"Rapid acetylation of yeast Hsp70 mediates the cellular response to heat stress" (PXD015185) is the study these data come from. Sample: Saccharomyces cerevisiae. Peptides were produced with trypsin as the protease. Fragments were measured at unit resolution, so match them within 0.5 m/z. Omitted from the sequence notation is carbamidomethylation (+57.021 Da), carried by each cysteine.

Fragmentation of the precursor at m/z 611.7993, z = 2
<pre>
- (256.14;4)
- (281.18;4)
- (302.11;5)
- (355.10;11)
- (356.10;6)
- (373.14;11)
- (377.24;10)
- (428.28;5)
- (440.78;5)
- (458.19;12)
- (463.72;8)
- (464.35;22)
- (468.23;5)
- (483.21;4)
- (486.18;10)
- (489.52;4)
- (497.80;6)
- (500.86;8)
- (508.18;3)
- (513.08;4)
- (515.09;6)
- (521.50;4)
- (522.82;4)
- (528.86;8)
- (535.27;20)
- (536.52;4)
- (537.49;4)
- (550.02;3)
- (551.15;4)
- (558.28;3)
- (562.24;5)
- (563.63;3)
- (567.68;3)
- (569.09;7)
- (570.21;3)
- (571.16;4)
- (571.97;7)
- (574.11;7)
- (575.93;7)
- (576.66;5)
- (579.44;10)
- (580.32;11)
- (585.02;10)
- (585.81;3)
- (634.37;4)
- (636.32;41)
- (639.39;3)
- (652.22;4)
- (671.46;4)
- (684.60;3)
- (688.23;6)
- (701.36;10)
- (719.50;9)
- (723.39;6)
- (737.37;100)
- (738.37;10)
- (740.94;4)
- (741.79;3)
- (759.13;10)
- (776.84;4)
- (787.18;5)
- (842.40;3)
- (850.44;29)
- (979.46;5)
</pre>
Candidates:
1. AN[Deamidated]GEITTASTTR | probable
Modified residues: deamidation on N2
Molecular formula: C48H83N15O22
Calculated monoisotopic mass: 1221.5837 Da
Precursor mass error: +0.3 ppm
Share of listed intensity explained: 52%
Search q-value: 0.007
Protein match: Ribosome biogenesis protein BMS1 (BMS1, Q08965)
Protein positions: 331-342
Species: Saccharomyces cerevisiae
Precursor neutral mass: 1221.584 Da
Order not fixed by the main ion series: A1-G3, T10-R12
Annotated peaks: {"377.24": "y3", "464.35": "y4", "535.27": "y5", "636.32": "y6", "737.37": "y7", "850.44": "y8", "979.46": "y9", "373.14": "b4", "486.18": "b5", "688.23": "b7", "355.10": "b4-H2O", "468.23": "b5-H2O", "458.19": "a5", "738.37": "y7 iso1"}